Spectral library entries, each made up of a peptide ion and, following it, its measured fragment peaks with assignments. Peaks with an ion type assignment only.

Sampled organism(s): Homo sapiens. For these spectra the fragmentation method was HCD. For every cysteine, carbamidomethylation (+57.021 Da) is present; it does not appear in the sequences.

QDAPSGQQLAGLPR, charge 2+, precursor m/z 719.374
157.097 5 int. PS-CO
167.081 4 int. PS-H2O
175.119 18 y1
185.092 6 int. PS
255.145 6 y2-NH3
272.171 100 y2
370.173 24 int. PSGQ
385.252 6 y3
442.276 55 y4
513.313 44 y5
562.313 19 y11^2
626.395 32 y6
737.421 7 y7-NH3
754.457 26 y7
939.539 26 y9
1026.565 6 y10
Posterior probability: 0.99

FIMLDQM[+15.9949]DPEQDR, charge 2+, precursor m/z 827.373
120.081 20 immonium F
175.120 21 y1
233.165 67 a2
244.095 11 int. DQ
261.160 77 b2
290.148 18 y2
392.200 47 b3
418.201 13 y3
620.321 16 b5
644.302 100 y5
697.291 85 y11^2
759.323 21 y6
818.372 28 parent-H2O^2
1010.427 20 b8
1034.417 21 y8
1149.448 96 y9
1262.518 27 y10
Posterior probability: 0.90